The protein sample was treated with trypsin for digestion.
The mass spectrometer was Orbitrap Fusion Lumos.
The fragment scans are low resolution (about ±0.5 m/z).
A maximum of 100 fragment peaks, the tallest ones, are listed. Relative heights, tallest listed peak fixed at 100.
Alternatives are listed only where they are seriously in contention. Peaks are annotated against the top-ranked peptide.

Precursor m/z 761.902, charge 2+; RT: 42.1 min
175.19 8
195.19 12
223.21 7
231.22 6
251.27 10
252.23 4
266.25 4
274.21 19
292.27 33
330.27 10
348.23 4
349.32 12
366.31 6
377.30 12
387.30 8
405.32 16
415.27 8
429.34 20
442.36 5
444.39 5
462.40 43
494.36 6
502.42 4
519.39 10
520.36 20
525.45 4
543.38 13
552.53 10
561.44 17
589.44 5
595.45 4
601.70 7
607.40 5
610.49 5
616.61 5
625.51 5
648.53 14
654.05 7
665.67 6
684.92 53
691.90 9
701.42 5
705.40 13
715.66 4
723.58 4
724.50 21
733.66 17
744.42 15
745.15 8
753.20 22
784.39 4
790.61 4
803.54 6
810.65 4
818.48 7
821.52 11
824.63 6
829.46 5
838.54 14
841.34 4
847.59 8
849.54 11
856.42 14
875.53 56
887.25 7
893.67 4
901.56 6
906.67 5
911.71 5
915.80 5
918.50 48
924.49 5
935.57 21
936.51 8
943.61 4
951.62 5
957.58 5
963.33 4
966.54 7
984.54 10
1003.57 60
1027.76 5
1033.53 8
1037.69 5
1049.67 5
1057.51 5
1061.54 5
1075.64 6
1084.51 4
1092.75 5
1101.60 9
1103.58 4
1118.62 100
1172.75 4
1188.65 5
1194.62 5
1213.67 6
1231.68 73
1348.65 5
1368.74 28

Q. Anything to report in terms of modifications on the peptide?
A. Yes, the peptide bears carbamidomethylation on C13.

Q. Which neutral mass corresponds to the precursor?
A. (m/z − 1.00728) × 2 = 1521.789 Da.

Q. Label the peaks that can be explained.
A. 175.19 is y1 | 519.39 is y4 | 705.40 is y6 | 875.53 is y8 | 1003.57 is y9 | 1118.62 is y10 | 1231.68 is y11 | 1368.74 is y12 | 684.92 is y12 2+ | 733.66 is y13 2+ | 292.27 is b3 | 405.32 is b4 | 520.36 is b5 | 818.48 is b8 | 1075.64 is b11 | 1188.65 is b12 | 1348.65 is b13 | 1101.60 is y10-NH3 | 1213.67 is y11-H2O | 724.50 is y13-H2O 2+ | 274.21 is b3-H2O | 387.30 is b4-H2O | 377.30 is a4 | 847.59 is a9 | 429.34 is y8-H2O 2+ or b9-H2O 2+ | 648.53 is y5 or b6 | 744.42 is y7-H2O or b7-NH3 | 753.20 is precursor-H2O 2+

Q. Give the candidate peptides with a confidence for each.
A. GPHLDKLGGEALC(cam)R (0.90)